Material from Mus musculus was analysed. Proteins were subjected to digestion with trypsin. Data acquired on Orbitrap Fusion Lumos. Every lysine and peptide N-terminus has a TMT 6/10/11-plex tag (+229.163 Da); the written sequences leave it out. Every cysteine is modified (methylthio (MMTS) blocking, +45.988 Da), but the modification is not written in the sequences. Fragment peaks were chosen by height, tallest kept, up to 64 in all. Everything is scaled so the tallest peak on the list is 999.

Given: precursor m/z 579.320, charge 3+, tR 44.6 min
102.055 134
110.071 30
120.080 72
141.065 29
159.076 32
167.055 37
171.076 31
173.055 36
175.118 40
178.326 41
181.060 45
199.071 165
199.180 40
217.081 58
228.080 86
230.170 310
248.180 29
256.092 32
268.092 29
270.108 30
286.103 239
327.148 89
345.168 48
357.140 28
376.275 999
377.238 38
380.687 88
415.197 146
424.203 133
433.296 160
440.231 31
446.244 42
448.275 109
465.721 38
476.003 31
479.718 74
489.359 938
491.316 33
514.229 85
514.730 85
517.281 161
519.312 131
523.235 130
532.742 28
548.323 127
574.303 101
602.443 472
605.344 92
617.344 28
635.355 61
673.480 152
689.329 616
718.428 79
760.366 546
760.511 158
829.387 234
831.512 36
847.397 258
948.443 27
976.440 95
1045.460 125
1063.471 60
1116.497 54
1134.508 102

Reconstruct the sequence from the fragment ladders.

Precursor m/z = 579.320, charge = 3+, neutral mass = 1734.938 Da.

y ions, from the C-terminus, starting at water plus a proton (19.018):
y1 376.275: +357.257 = K(+229.16)
y2 489.359: +113.084 = L/I
y3 602.443: +113.084 = L/I
y4 673.480: +71.037 = A
y5 760.511: +87.031 = S
What remains between the final y ion and the whole peptide (MH+)? 975.43 = a gap, left open

b fragments, read from the N-terminus, starting with one proton (1.007):
b2 446.244: +445.237 = maybe D + T, or E + S, after taking off the terminal +229.16; order not shown
b3 517.281: +71.037 = A
b4 574.303: +57.022 = G
b5 689.329: +115.026 = D
b6 760.366: +71.037 = A
b7 847.397: +87.031 = S
b8 976.440: +129.043 = E
b9 1063.471: +87.031 = S
b10 1134.508: +71.037 = A
Spacing between the final b ion and MH+ minus water: 583.43 = a gap, left open

What the steps support is [445.237 Da]AGDASESALLK; they leave the rest open. I and L are not distinguished.

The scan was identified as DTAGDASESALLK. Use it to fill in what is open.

445.237 Da is [+229.1629]-DT, whose residues add up to 445.238.
Whole peptide: calculated 1734.941 Da, measured 1734.938.

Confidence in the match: 99%
Identified fragments: 376.28: y1; 489.36: y2; 602.44: y3; 673.48: y4; 760.51: y5; 446.24: b2; 517.28: b3; 574.30: b4; 689.33: b5; 760.37: b6; 847.40: b7; 976.44: b8; 1063.47: b9; 1134.51: b10; 829.39: b7-H2O; 1045.46: b9-H2O; 1116.50: b10-H2O; 948.44: a8; 141.07: internal AS-H2O; 159.08: internal AS; 173.06: internal GD; 199.07: internal SE-H2O; 217.08: internal SE; 102.06: Imm-E; 230.17: intact tag